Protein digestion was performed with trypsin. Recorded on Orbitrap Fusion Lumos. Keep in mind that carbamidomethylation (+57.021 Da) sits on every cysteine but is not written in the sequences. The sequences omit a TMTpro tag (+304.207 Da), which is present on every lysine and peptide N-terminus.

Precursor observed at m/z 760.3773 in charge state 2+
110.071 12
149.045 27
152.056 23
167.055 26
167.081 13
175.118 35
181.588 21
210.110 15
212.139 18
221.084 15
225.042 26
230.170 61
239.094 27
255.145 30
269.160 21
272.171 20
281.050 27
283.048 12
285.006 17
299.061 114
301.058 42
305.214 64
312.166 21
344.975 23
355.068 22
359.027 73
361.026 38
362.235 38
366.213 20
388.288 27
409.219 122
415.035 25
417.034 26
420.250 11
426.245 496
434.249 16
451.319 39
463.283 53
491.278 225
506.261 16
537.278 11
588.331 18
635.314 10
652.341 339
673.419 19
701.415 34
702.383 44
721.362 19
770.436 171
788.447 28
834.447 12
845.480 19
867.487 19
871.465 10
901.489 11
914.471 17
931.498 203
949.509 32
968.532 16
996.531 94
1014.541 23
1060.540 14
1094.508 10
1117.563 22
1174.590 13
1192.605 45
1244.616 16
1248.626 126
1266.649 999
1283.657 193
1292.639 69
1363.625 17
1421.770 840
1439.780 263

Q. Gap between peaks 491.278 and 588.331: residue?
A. The difference is 97.053, which corresponds to proline (P), residue mass 97.053.

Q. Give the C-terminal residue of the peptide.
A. Arginine, i.e. R.

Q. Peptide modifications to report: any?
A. Yes, specifically phosphorylation on S5.

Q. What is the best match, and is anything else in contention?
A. GEPLS[+79.9663]PEPGPR (99%)

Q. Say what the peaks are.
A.
y1	175.118
y2-NH3	255.145
y2	272.171
tag ion	305.214
y3-NH3	312.166
b1	362.235
y4-NH3	409.219
y4	426.245
a2	463.283
b2	491.278
y5-H2O	537.278
b3	588.331
y6-NH3	635.314
y6	652.341
a4	673.419
b4	701.415
y7-H3PO4	721.362
b5-H3PO4	770.436
y8-H3PO4	834.447
b6-H3PO4	867.487
y9-H3PO4	931.498
b7-H3PO4	996.531
y10-H3PO4	1060.540
b7	1094.508

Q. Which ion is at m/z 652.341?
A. m/z 652.341 is y6: the last 6 residues (PEPGPR), charge 1+.

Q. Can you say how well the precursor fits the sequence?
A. By calculation the m/z is 760.3775, which means an error of -0.2 ppm.

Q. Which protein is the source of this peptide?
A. Myb/SANT-like DNA-binding domain containing 2 (Msantd2, A0A6I8MWX7), residues 53 to 63.

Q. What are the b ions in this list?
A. b1, b2, b3, b4 and b7.